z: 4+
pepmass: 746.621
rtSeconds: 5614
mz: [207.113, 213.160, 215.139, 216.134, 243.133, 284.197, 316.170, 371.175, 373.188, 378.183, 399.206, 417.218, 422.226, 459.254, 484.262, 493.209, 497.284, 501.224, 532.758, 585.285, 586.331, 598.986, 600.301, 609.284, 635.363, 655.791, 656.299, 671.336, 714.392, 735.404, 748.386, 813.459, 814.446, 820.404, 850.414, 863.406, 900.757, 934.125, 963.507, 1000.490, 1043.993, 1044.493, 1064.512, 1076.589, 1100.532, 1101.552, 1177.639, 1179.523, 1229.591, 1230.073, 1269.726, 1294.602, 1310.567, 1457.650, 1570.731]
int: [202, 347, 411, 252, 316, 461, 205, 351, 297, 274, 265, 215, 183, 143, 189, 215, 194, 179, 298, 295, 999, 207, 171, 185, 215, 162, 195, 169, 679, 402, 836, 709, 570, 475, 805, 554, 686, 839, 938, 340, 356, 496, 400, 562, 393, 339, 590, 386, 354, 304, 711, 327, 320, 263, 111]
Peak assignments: y23+++ = 900.757 | y18++ M+1 = 1044.493 | b3 = 284.197 | y9 = 1064.512 | y19++ = 1100.532 | y10 = 1179.523 | y18++ = 1043.993 | y21++ = 1229.591 | y17++ = 1000.490 | y11 = 1310.567 | y9++ = 532.758 | y3 = 378.183 | y12 = 1457.650 | y4 = 493.209 | internal LEEE = 501.224 | y11++ = 655.791 | y13 = 1570.731
Likeliest peptide: IAVLEEELSKATELFMDSKNELDQCK - 0.90
Modifications: none | Theoretical neutral mass: 2982.4566 Da | Share of listed intensity explained: 27% | Protein: Kinesin-like protein KIF11 (Kif11, Q6P9P6) | Taxon: Mus musculus

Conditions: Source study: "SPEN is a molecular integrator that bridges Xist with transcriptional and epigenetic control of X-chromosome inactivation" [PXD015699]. The sample material stems from Mus musculus. The sample: material: nuclear extract; extract: GFP-trap immunoprecipitate. Protein cleavage by trypsin. Instrument used: Q Exactive HF-X. Fragmentation used: HCD.